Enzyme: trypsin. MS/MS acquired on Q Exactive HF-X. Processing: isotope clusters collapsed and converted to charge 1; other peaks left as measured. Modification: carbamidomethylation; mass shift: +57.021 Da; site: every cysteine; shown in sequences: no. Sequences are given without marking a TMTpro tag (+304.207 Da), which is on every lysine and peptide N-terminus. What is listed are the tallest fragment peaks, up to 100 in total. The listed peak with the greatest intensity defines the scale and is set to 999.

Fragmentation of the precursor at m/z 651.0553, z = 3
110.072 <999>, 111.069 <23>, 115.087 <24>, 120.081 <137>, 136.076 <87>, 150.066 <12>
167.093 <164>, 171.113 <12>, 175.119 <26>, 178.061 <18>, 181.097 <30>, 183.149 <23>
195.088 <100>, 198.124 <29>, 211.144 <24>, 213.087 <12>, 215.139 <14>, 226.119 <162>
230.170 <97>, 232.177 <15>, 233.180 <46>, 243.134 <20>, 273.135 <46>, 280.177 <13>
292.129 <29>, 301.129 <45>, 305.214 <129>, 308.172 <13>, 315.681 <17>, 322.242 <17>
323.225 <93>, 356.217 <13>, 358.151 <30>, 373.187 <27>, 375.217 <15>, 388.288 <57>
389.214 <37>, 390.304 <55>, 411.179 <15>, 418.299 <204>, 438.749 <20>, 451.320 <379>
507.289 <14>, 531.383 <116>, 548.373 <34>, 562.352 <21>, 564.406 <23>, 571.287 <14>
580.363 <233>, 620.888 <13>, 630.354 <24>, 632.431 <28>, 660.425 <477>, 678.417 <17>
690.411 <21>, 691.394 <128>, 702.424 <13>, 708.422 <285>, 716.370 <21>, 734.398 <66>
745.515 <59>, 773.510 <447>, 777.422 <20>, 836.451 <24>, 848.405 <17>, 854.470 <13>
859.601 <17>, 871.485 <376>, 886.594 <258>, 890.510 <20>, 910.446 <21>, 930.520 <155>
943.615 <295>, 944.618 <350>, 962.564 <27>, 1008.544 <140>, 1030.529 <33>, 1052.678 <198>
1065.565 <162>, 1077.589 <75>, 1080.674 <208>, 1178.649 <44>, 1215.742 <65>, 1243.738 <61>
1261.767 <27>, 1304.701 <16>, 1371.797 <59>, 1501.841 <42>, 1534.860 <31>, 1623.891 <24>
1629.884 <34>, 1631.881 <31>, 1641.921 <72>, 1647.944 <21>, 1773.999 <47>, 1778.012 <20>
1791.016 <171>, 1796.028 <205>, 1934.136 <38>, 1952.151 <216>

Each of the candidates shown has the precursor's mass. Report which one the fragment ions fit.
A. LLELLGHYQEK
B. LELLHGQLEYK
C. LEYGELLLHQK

A, i.e. LLELLGHYQEK. The b and y ions that match come to 16 for A, 5 for B and 2 for C.

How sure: 99%
Peak assignments: 451.320 -> y1, 580.363 -> y2, 708.422 -> y3, 871.485 -> y4, 1008.544 -> y5, 1065.565 -> y6, 1178.649 -> y7, 418.299 -> b1, 531.383 -> b2, 660.425 -> b3, 773.510 -> b4, 886.594 -> b5, 943.615 -> b6, 1080.674 -> b7, 1243.738 -> b8, 1371.797 -> b9, 562.352 -> y2-H2O, 690.411 -> y3-H2O, 691.394 -> y3-NH3, 390.304 -> a1, 632.431 -> a3, 745.515 -> a4, 1052.678 -> a7, 1215.742 -> a8, 167.093 -> internal GH-CO, 171.113 -> internal LG, 195.088 -> internal GH, 215.139 -> internal LE-CO, 243.134 -> internal LE, 273.135 -> internal HY-CO, 292.129 -> internal YQ, 301.129 -> internal HY, 308.172 -> internal LGH, 356.217 -> internal LEL, 358.151 -> internal GHY, 110.072 -> imm(H), 136.076 -> imm(Y), 305.214 -> tag ion, 944.618 -> b6 iso1